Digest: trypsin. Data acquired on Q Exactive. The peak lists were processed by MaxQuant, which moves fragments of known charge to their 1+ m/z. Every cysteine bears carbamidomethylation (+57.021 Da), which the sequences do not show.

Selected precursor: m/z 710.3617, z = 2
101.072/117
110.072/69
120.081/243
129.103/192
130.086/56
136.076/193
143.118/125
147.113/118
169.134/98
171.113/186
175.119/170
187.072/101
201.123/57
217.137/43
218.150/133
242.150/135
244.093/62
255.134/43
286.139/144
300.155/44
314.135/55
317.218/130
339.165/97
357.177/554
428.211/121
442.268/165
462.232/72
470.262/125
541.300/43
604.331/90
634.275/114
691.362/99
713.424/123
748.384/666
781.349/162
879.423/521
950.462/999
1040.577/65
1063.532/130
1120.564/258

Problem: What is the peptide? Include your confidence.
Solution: ADIGIAMGSGTEVAK
Reliability: firm

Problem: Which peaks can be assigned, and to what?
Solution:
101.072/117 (?)
110.072/69 (?)
120.081/243 (?)
129.103/192 (y1-H2O)
130.086/56 (y1-NH3)
136.076/193 (?)
143.118/125 (IG-CO internal)
147.113/118 (y1)
169.134/98 (?)
171.113/186 (IG internal)
175.119/170 (?)
187.072/101 (b2)
201.123/57 (y2-NH3)
217.137/43 (?)
218.150/133 (y2)
242.150/135 (GIA internal)
244.093/62 (?)
255.134/43 (?)
286.139/144 (DIG internal)
300.155/44 (b3)
314.135/55 (?)
317.218/130 (y3)
339.165/97 (b4-H2O)
357.177/554 (b4)
428.211/121 (?)
442.268/165 (a5)
462.232/72 (?)
470.262/125 (b5)
541.300/43 (b6)
604.331/90 (y6)
634.275/114 (?)
691.362/99 (y7)
713.424/123 (?)
748.384/666 (y8)
781.349/162 (?)
879.423/521 (y9)
950.462/999 (y10)
1040.577/65 (?)
1063.532/130 (?)
1120.564/258 (y12)

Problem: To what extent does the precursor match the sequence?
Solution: The theoretical value, m/z 710.3610, yields a relative error of +0.9 ppm.

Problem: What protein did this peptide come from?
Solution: Probable calcium-transporting ATPase (TBA1, P35315), residues 713 to 727.